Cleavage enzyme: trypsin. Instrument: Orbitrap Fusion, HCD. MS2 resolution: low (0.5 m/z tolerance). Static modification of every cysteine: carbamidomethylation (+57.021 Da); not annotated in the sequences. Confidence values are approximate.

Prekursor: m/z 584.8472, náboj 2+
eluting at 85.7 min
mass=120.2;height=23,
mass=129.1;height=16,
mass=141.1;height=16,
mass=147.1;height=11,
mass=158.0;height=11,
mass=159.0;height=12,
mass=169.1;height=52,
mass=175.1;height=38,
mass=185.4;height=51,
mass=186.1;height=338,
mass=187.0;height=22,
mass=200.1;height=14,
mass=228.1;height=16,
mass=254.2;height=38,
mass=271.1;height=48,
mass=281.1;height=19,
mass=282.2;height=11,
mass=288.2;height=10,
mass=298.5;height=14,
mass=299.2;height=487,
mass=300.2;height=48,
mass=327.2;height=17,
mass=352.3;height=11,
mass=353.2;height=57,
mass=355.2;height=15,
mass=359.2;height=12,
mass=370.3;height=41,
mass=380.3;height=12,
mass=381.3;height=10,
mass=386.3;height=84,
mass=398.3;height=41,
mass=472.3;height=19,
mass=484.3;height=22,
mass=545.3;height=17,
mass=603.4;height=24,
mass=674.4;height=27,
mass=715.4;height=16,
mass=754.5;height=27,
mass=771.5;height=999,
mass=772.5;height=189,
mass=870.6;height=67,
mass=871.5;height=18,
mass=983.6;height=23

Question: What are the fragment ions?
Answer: 175.1 -> y1; 288.2 -> y2; 359.2 -> y3; 472.3 -> y4; 603.4 -> y5; 674.4 -> y6; 771.5 -> y7; 386.3 -> y7++; 870.6 -> y8; 983.6 -> y9; 186.1 -> b2; 299.2 -> b3; 398.3 -> b4; 754.5 -> y7-NH3; 169.1 -> b2-NH3; 370.3 -> a4; 772.5 -> y7 13C; 871.5 -> y8 13C

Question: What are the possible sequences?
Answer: ANLVPAMIALR
P(correct): 0.99
Alternatives: none

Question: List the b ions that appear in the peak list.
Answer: b2, b3 and b4.

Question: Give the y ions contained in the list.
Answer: y1, y2, y3, y4, y5, y6, y7, y8 and y9.

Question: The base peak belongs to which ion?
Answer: The peak at m/z 771.5 is the ion y7, which here means the last 7 residues (PAMIALR), charge 1+.

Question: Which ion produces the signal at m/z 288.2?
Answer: m/z 288.2 = y2; the last 2 residues (LR), charge 1+.